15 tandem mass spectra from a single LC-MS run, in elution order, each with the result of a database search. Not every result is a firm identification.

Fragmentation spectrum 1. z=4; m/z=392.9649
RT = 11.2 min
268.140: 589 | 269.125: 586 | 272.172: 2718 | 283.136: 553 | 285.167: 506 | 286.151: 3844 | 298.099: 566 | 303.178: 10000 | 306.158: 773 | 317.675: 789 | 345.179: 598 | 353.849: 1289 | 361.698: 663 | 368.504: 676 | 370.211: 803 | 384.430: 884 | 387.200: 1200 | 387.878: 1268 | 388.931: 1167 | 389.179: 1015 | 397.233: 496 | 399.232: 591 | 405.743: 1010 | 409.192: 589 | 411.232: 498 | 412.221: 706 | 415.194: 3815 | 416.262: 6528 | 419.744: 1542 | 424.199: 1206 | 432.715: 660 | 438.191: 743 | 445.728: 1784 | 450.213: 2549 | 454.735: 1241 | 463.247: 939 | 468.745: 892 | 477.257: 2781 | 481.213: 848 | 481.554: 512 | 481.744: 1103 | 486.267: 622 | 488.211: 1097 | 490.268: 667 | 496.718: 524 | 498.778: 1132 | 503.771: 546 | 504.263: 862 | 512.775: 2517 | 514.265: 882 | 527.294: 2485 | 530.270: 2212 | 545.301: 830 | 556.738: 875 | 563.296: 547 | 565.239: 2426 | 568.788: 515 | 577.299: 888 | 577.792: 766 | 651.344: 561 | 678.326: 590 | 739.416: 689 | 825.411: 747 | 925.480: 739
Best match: KPADKAQVDAELQR
Match confidence: 99%
Could also be: none found
Precursor error: -0.8 ppm
Explained intensity: 45%
Species: Myxococcus xanthus
Measured neutral mass: 1567.830 Da
Interpreted peaks: 285.167: y2-18; 286.151: y2-17; 303.178: y2; 361.698: b7-17(2+); 370.211: b7(2+); 399.232: y3-17; 411.232: b8-17(2+); 412.221: b4; 416.262: y3; 419.744: b8(2+); 468.745: b9-17(2+); 477.257: b9(2+); 503.771: b10-18(2+); 504.263: b10-17(2+); 512.775: b10(2+); 527.294: y4-18; 545.301: y4; 568.788: b11-17(2+); 577.299: b11(2+); 739.416: b7

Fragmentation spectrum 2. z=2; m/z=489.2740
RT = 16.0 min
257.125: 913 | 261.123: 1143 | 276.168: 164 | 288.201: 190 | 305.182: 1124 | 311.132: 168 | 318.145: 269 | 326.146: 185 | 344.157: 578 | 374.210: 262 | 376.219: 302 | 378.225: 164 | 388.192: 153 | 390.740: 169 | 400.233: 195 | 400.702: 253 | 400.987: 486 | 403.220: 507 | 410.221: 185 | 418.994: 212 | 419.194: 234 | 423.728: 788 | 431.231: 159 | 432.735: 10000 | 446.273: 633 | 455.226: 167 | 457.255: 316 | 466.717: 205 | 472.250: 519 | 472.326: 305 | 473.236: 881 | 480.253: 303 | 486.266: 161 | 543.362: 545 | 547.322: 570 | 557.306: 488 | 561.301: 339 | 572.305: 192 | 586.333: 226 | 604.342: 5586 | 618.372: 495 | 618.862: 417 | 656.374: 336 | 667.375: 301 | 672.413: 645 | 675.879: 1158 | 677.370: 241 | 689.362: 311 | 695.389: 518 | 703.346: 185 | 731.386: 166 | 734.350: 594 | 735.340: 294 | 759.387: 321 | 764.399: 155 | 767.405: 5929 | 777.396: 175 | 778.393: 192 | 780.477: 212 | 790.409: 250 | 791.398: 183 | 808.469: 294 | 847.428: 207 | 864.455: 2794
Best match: IPYGTAVTR
Match confidence: 99%
Could also be: none found
Precursor error: -0.7 ppm
Explained intensity: 62%
Species: Myxococcus xanthus
Measured neutral mass: 976.533 Da
Interpreted peaks: 261.123: int PY; 276.168: y2; 318.145: int PYG; 374.210: b3; 419.194: int PYGT; 423.728: y8-18(2+); 431.231: b4; 432.735: y8(2+); 446.273: y4; 547.322: y5; 586.333: y6-18; 604.342: y6; 767.405: y7; 847.428: y8-17; 864.455: y8
Apparently also in the isolation window: IDGRPVGIVANQPK/3 at m/z 488.62, with 486.266: y4; 557.306: y5; 656.374: y6; 695.389: b7; 808.469: b8

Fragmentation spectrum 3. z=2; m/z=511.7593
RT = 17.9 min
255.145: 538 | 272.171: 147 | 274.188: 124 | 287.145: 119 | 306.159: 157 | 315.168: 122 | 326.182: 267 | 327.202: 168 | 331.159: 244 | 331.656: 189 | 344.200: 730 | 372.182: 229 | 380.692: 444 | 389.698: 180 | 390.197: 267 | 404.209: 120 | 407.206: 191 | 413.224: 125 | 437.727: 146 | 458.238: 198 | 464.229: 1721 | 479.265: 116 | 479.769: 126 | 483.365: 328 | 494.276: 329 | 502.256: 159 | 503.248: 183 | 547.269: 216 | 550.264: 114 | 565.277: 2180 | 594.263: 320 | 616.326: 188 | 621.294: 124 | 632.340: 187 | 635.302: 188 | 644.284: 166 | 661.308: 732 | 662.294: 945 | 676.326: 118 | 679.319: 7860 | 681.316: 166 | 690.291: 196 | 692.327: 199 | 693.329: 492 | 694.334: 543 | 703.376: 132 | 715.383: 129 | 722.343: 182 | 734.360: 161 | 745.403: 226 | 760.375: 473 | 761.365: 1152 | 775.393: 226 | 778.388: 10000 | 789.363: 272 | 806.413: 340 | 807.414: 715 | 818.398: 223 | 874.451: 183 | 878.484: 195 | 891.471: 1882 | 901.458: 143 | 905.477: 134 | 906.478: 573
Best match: MLVNTGTMR
Match confidence: 99%
Could also be: none found
Precursor error: -0.8 ppm
Explained intensity: 75%
Species: Myxococcus xanthus
Measured neutral mass: 1021.504 Da
Interpreted peaks: 306.159: y2; 315.168: int VNT; 327.202: int LVN; 331.159: y6-18(2+); 344.200: b3; 380.692: y7-18(2+); 389.698: y7(2+); 407.206: y3; 437.727: y8-17(2+); 464.229: y4; 503.248: precursor-17(2+); 547.269: y5-18; 565.277: y5; 661.308: y6-18; 662.294: y6-17; 679.319: y6; 760.375: y7-18; 761.365: y7-17; 778.388: y7; 874.451: y8-17; 891.471: y8

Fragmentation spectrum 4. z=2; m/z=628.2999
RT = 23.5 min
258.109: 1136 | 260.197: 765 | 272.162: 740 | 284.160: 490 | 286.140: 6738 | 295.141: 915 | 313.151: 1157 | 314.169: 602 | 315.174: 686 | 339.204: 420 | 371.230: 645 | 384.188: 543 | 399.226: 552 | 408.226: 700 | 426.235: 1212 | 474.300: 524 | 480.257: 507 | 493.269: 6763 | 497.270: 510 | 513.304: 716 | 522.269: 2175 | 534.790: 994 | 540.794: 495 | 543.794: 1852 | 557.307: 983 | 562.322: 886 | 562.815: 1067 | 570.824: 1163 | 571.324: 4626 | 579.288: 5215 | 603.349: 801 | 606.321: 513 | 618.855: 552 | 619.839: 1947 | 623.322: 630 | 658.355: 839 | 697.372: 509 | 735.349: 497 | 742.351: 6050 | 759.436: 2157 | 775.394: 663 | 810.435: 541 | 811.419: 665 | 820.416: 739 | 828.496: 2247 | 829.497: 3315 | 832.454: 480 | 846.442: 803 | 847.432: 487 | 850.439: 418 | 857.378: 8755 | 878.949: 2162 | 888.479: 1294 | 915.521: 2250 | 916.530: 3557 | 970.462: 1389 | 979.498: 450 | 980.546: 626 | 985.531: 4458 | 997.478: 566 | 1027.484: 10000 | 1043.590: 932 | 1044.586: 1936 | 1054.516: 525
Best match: DIGLDYGPSYR
Match confidence: 99%
Could also be: none found
Precursor error: -2.2 ppm
Explained intensity: 38%
Species: Myxococcus xanthus
Measured neutral mass: 1254.585 Da
Interpreted peaks: 286.140: b3; 371.230: a4; 399.226: b4; 522.269: y4; 579.288: y5; 742.351: y6; 857.378: y7; 970.462: y8; 1027.484: y9
Apparently also in the isolation window: LPQSPTALGLTR/2 at m/z 627.36, with 339.204: b3; 426.235: b4; 828.496: y8; 915.521: y9; 1043.590: y10

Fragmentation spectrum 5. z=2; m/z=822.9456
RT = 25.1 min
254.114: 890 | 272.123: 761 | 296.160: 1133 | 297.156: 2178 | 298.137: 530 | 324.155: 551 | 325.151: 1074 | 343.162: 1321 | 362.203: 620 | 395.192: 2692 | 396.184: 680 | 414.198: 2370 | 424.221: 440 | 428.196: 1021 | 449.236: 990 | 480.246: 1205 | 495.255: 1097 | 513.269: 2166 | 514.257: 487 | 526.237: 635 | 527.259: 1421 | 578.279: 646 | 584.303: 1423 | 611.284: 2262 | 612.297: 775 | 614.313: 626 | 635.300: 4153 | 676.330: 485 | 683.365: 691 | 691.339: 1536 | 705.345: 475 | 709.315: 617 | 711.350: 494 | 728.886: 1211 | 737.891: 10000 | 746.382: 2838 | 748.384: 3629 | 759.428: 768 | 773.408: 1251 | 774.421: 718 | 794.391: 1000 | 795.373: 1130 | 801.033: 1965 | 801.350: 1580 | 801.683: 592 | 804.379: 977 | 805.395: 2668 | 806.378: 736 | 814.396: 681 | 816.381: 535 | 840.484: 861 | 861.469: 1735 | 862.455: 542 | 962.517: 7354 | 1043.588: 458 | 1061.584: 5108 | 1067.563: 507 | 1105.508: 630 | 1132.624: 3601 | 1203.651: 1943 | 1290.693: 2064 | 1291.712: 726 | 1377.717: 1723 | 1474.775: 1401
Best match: VAPSSAAVTILGESGTGK
Match confidence: 99%
Could also be: none found
Precursor error: +2.2 ppm
Explained intensity: 58%
Species: Myxococcus xanthus
Measured neutral mass: 1643.877 Da
Interpreted peaks: 254.114: int PSS-18; 272.123: int PSS; 343.162: int APSS; 362.203: y4; 414.198: int PSSAA; 424.221: b5-18; 449.236: y5; 495.255: b6-18; 513.269: b6; 578.279: y6; 584.303: b7; 635.300: y7; 728.886: y16-18(2+); 737.891: y16(2+); 748.384: y8; 773.408: y17(2+); 861.469: y9; 962.517: y10; 1061.584: y11; 1132.624: y12; 1203.651: y13; 1290.693: y14; 1377.717: y15; 1474.775: y16

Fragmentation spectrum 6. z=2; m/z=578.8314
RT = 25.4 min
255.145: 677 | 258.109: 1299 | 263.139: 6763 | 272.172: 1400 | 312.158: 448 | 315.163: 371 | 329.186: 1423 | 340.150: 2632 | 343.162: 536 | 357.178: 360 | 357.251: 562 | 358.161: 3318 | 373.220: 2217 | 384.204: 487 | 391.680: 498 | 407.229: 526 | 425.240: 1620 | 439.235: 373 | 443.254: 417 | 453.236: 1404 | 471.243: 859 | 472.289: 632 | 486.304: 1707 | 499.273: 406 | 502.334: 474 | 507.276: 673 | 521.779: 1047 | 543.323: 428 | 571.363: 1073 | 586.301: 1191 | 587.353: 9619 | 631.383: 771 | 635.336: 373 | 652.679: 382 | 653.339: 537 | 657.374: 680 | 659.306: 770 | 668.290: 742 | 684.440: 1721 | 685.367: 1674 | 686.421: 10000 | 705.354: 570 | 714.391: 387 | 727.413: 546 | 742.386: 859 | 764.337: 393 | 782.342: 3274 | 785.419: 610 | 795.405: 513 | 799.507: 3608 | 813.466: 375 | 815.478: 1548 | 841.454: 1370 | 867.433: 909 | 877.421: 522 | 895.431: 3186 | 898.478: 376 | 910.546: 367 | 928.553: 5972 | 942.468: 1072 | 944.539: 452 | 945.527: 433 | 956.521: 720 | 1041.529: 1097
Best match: EVEIVTLTPR
Match confidence: 99%
Could also be: none found
Precursor error: -1.5 ppm
Explained intensity: 48%
Species: Myxococcus xanthus
Measured neutral mass: 1155.648 Da
Interpreted peaks: 255.145: y2-17; 272.172: y2; 340.150: b3-18; 358.161: b3; 373.220: y3; 443.254: a4; 453.236: b4-18; 471.243: b4; 486.304: y4; 587.353: y5; 686.421: y6; 799.507: y7; 928.553: y8

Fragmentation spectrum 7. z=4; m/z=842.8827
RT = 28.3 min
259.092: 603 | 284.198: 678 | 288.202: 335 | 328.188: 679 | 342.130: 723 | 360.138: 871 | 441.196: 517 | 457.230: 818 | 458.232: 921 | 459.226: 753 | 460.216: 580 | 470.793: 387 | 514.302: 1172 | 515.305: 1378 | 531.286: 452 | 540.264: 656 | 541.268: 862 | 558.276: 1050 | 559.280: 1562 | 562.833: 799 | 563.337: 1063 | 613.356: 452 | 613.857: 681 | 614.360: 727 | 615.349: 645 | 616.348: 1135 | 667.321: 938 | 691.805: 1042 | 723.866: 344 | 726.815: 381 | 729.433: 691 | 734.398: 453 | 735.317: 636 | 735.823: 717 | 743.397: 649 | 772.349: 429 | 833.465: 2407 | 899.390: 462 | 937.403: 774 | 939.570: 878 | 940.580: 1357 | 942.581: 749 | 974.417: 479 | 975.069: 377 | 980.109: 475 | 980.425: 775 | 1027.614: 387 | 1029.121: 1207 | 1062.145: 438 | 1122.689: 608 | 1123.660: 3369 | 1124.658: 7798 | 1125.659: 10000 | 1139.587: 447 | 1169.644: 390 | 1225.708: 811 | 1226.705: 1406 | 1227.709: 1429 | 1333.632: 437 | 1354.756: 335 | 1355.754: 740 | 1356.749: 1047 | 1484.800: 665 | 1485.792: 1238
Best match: ALVFQDSEQGSHYEESDIPEEFKEAADAAR
Match confidence: 60%
Could also be: none found
Measured neutral mass: 3367.502 Da
Interpreted peaks: 284.198: b3; 667.321: y12(2+); 723.866: y13(2+); 937.403: y25(3+); 980.109: y26(3+); 1029.121: y27(3+); 1062.145: y28(3+); 1333.632: y12

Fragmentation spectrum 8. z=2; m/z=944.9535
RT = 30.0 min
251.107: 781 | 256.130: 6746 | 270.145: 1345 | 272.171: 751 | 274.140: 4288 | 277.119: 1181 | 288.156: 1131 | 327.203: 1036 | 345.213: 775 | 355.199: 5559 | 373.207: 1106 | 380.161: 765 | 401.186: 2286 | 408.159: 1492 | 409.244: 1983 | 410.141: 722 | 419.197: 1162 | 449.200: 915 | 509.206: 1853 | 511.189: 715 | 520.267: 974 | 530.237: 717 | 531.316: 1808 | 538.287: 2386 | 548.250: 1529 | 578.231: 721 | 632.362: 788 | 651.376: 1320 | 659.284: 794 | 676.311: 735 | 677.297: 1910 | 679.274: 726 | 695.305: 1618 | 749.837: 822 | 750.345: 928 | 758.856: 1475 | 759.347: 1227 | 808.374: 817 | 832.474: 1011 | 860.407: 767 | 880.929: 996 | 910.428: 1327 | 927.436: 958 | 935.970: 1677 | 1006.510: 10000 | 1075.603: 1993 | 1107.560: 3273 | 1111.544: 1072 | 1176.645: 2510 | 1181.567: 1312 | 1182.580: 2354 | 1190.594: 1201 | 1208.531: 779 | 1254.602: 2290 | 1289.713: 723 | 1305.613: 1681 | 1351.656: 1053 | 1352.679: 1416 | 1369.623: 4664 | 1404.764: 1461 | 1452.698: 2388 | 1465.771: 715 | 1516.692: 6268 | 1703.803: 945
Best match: SVSVFDM[+15.9949]TPEELEYVK
Match confidence: 90%
Could also be: none found
Precursor error: +6.0 ppm
Explained intensity: 55%
Species: Myxococcus xanthus
Measured neutral mass: 1887.892 Da
Interpreted peaks: 256.130: b3-18; 274.140: b3; 345.213: a4; 355.199: b4-18; 373.207: b4; 409.244: y3; 410.141: int FDM[+15.9949]; 509.206: int VFDM[+15.9949]; 511.189: int FDM[+15.9949]T; 538.287: y4; 651.376: y5; 676.311: y11-18(2+); 749.837: y12-18(2+); 750.345: y12-17(2+); 758.856: y12(2+); 808.374: y13(2+); 1006.510: y8; 1107.560: y9; 1190.594: y10-64; 1254.602: y10; 1369.623: y11; 1452.698: y12-64; 1516.692: y12
Apparently also in the isolation window: LDGSLDLTGSVSLTPSTVK/2 at m/z 945.51, with 531.316: y5; 632.362: y6; 832.474: y8; 1075.603: y11; 1176.645: y12; 1404.764: y14

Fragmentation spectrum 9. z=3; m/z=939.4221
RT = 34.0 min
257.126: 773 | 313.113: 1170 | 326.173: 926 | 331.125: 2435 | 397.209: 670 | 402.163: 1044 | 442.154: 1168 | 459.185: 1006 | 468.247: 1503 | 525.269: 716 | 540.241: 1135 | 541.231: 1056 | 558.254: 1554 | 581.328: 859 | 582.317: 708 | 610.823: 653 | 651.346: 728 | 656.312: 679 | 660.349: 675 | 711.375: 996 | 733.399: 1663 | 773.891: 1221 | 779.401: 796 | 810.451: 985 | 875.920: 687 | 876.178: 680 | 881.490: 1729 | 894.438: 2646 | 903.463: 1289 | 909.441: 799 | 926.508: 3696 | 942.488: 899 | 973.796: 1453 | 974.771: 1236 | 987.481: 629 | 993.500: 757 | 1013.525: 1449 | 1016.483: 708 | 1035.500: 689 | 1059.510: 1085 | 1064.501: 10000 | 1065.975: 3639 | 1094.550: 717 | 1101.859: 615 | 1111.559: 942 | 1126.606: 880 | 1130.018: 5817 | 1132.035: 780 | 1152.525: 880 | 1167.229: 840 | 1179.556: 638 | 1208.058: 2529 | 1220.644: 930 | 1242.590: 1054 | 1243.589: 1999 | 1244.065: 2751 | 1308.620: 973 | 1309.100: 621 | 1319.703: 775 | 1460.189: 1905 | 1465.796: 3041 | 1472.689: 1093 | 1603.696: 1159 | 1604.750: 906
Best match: NSEAGVMPGEQLMTEMGKYNEELMK
Match confidence: 90%
Could also be: none found
Precursor error: -3.3 ppm
Explained intensity: 41%
Species: Myxococcus xanthus
Measured neutral mass: 2815.244 Da
Interpreted peaks: 313.113: b3-18; 331.125: b3; 402.163: b4; 442.154: b5-17; 459.185: b5; 525.269: int PGEQL; 540.241: b6-18; 541.231: b6-17; 558.254: b6; 656.312: int PGEQLM; 1064.501: y18(2+); 1111.559: y9; 1130.018: y19(2+); 1179.556: y20(2+); 1208.058: y21(2+); 1242.590: y10; 1243.589: y22(2+); 1472.689: y12; 1603.696: y13

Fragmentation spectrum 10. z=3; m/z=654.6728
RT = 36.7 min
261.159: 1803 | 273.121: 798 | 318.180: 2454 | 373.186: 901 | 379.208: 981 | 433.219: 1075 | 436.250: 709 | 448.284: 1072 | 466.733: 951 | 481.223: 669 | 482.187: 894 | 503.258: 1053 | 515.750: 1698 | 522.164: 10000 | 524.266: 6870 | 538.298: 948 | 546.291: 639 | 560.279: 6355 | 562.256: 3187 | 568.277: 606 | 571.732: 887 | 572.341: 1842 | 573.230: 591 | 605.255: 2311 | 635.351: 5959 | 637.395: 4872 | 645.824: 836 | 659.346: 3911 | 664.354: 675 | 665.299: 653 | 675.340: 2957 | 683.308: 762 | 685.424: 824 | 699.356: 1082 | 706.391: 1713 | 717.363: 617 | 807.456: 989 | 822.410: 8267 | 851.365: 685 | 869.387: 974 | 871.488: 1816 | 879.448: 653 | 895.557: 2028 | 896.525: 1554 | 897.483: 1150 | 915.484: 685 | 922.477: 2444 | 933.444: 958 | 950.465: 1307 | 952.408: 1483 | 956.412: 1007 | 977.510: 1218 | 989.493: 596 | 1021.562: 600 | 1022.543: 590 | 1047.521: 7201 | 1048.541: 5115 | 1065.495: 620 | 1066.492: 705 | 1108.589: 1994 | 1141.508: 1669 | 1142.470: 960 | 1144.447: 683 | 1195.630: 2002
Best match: WTTLQSVVPQFLENSGR
Match confidence: 90%
Could also be: none found
Precursor error: -2.1 ppm
Explained intensity: 33%
Species: Myxococcus xanthus
Measured neutral mass: 1960.997 Da
Interpreted peaks: 273.121: y5-17(2+); 373.186: int PQF; 433.219: y4; 466.733: y8-18(2+); 515.750: y9-17(2+); 524.266: y9(2+); 562.256: y5; 675.340: y6; 699.356: b6-18; 717.363: b6; 822.410: y7; 879.448: y16-18(2+); 897.483: b8-18; 915.484: b8; 933.444: y8-17; 950.465: y8; 1047.521: y9
Apparently also in the isolation window: NAHSATTWSGQYVGGAEAR/3 at m/z 654.97, with 503.258: y5; 560.279: y6; 659.346: y7; 683.308: b7; 869.387: b8; 1141.508: b11

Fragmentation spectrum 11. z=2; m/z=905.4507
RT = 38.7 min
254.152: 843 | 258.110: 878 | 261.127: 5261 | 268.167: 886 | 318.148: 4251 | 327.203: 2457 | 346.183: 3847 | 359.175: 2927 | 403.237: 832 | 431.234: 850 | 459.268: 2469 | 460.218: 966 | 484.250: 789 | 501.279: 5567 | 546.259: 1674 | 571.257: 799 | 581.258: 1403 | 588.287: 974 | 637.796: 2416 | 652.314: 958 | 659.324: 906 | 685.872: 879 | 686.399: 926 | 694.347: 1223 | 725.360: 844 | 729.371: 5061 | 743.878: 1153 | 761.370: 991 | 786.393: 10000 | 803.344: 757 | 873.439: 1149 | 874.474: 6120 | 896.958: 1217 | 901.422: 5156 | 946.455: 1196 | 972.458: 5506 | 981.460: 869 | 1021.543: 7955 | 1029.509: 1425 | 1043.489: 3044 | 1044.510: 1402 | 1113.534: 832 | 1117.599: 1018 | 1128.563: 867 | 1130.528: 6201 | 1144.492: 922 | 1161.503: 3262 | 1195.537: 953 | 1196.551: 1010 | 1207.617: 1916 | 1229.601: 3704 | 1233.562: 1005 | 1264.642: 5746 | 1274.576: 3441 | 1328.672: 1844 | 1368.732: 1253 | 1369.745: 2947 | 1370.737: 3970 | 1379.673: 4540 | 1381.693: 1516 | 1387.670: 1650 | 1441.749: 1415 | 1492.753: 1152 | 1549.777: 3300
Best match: M[+15.9949]LGLDGWFSTNILGNR
Match confidence: 99%
Could also be: none found
Precursor error: -0.6 ppm
Explained intensity: 34%
Species: Myxococcus xanthus
Measured neutral mass: 1808.887 Da
Interpreted peaks: 254.152: b3-64; 261.127: b2; 318.148: b3; 346.183: y3; 403.237: a4; 431.234: b4; 459.268: y4; 546.259: b5; 686.399: y6; 725.360: b7-64; 874.474: y8; 1021.543: y9; 1207.617: y10; 1264.642: y11; 1379.673: y12; 1492.753: y13; 1549.777: y14

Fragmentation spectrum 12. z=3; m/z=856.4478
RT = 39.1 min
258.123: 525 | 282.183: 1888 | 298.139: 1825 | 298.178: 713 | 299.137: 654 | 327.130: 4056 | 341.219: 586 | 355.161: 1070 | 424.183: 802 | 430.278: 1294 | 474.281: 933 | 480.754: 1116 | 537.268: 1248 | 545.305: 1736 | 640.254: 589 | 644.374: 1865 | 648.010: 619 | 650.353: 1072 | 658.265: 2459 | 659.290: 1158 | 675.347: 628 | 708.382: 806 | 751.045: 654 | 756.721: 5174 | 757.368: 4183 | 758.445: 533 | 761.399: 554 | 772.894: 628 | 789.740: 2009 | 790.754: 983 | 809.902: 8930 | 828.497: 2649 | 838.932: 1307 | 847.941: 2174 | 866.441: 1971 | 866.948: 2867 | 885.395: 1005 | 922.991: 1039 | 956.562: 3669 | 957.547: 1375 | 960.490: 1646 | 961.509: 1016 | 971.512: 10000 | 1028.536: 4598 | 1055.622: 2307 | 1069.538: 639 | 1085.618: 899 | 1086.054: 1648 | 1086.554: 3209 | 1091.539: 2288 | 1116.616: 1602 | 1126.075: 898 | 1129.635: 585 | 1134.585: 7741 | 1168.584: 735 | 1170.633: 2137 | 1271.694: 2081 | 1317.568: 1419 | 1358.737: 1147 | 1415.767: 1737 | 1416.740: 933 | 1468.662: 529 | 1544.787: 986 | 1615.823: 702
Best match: LSVPDNPIIPFIEGDGTGRDIWR
Match confidence: 90%
Could also be: none found
Precursor error: +1.4 ppm
Explained intensity: 52%
Species: Myxococcus xanthus
Measured neutral mass: 2566.322 Da
Interpreted peaks: 282.183: b3-18; 327.130: int PDN; 424.183: int PDNP; 474.281: y3; 480.754: y8(2+); 537.268: int PDNPI; 650.353: int PDNPII; 756.721: y20(3+); 789.740: y21(3+); 809.902: y14(2+); 866.441: y15(2+); 866.948: y15(2+) isotope; 922.991: y16(2+); 960.490: y8; 971.512: y17(2+); 1028.536: y18(2+); 1086.054: y19(2+); 1086.554: y19(2+) isotope; 1126.075: y20-17(2+); 1134.585: y20(2+)

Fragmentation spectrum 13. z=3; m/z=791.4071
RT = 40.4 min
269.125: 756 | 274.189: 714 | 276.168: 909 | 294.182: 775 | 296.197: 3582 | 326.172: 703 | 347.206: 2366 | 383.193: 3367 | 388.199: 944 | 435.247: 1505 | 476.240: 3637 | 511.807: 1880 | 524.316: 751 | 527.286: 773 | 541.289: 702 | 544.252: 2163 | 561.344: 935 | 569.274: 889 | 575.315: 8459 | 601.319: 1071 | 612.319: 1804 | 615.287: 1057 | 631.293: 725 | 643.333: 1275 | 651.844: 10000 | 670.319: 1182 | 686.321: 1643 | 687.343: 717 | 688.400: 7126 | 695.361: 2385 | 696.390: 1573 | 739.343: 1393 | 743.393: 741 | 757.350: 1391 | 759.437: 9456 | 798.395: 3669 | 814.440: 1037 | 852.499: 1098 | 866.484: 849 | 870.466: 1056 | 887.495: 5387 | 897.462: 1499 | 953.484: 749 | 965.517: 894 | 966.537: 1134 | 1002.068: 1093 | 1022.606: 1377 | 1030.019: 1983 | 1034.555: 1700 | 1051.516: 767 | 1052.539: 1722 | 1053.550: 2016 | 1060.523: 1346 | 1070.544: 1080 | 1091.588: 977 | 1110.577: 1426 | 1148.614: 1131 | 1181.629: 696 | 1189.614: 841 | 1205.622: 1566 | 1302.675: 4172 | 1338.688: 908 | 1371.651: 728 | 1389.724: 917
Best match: LTVPLGDWTSPGGGFQAIVEATR
Match confidence: 90%
Could also be: none found
Precursor error: -7.5 ppm
Explained intensity: 70%
Species: Myxococcus xanthus
Measured neutral mass: 2371.199 Da
Interpreted peaks: 269.125: int PGGG; 276.168: y2; 296.197: b3-18; 347.206: y3; 383.193: int PLGD; 435.247: y8-18(2+); 476.240: y4; 544.252: int PGGGFQ; 569.274: int PLGDW; 575.315: y5; 643.333: y13-17(2+); 651.844: y13(2+); 670.319: int PLGDWT; 688.400: y6; 695.361: y14(2+); 696.390: b7; 759.437: y7; 870.466: y8-17; 887.495: y8; 965.517: b9-18; 1030.019: y20(2+); 1034.555: y9; 1052.539: b10-18; 1053.550: b10-18 isotope; 1070.544: b10; 1091.588: y10; 1148.614: y11; 1205.622: y12; 1302.675: y13; 1338.688: b14; 1389.724: y14
Apparently also in the isolation window: VVDPIIASENSGEYVWGNFFK/3 at m/z 791.06, with 294.182: y2; 612.319: y5; 798.395: y6; 897.462: y7; 1060.523: y8

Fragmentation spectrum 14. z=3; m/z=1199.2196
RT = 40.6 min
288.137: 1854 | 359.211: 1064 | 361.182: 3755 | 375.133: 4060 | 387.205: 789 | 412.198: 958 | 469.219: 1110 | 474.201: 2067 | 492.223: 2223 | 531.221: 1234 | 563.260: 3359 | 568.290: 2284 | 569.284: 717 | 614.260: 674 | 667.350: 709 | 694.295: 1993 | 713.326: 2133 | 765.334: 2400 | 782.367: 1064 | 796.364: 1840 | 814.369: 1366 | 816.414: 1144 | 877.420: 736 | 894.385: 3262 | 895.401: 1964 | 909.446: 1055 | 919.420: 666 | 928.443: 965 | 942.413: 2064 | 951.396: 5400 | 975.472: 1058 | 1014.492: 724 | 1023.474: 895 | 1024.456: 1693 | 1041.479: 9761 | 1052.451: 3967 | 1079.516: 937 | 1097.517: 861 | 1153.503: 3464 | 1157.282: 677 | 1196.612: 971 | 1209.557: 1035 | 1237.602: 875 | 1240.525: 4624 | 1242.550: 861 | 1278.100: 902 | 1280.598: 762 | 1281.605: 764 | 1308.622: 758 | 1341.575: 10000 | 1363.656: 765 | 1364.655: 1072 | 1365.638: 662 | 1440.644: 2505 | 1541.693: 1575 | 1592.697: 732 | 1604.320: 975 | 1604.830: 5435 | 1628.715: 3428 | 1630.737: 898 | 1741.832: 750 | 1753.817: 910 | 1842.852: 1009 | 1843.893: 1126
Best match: DQMVGPWQVPVADC[+57.0215]AVTLSTVTSTTGEAMAMGER
Match confidence: 99%
Could also be: none found
Precursor error: -2.6 ppm
Explained intensity: 68%
Species: Myxococcus xanthus
Measured neutral mass: 3594.637 Da
Interpreted peaks: 288.137: int MVG; 361.182: y3; 375.133: b3; 412.198: int PWQ; 469.219: int GPWQ; 474.201: b4; 492.223: y4; 531.221: b5; 563.260: y5; 614.260: int PVADC[+57.0215]A; 694.295: y6; 765.334: y7; 894.385: y8; 942.413: b8; 951.396: y9; 1023.474: b9-18; 1024.456: b9-17; 1041.479: b9; 1052.451: y10; 1153.503: y11; 1237.602: b11; 1240.525: y12; 1278.100: y25(2+); 1308.622: b12; 1341.575: y13; 1440.644: y14; 1541.693: y15; 1628.715: y16; 1741.832: y17; 1753.817: b16; 1842.852: y18

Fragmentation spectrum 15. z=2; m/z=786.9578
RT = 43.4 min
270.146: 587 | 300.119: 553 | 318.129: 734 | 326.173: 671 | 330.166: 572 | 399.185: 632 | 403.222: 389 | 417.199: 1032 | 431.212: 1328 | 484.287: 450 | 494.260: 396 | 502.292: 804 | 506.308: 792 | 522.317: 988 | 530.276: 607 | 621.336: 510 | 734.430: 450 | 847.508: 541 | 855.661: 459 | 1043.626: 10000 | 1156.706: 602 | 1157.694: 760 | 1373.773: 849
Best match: VTSELPVLLDFIAR
Match confidence: 90%
Could also be: none found
Precursor error: +5.6 ppm
Explained intensity: 81%
Species: Myxococcus xanthus
Measured neutral mass: 1571.901 Da
Interpreted peaks: 270.146: b3-18; 300.119: int TSE-18; 318.129: int TSE; 330.166: int SEL; 399.185: b4-18; 417.199: b4; 431.212: int TSEL; 506.308: y4; 522.317: y9(2+); 530.276: b5; 621.336: y5; 734.430: y6; 847.508: y7; 1043.626: y9; 1156.706: y10

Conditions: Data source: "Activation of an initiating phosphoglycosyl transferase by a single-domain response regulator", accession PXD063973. Sample: Myxococcus xanthus DK 1622. Experimental condition: strain: DK1622 background; material: cells. Protease used: trypsin. MS2 spectra: HCD, acquired on Orbitrap Exploris 480.